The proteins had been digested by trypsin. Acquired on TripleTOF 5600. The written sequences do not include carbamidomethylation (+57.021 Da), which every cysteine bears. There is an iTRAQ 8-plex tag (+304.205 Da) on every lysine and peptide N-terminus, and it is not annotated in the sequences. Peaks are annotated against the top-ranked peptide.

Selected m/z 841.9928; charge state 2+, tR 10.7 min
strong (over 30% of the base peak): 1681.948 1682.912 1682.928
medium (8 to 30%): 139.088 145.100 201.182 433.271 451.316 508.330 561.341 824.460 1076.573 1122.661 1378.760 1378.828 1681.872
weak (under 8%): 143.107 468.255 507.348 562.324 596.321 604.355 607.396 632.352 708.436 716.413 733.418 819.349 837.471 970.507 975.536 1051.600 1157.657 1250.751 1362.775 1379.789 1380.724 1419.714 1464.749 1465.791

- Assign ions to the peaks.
  y1 +K at 451.32, y2 +G at 508.33, y3 +V at 607.40, y8 at 1122.66, y9 +Q at 1250.75, b1 +Q at 433.27, b2 +Q at 561.34, b4 +AT at 733.42, b6 +LE at 975.54, b7 +T at 1076.57, b8-H2O at 1157.66

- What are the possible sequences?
  QQATLETVGK
ID confidence: 99%
Next best: none in contention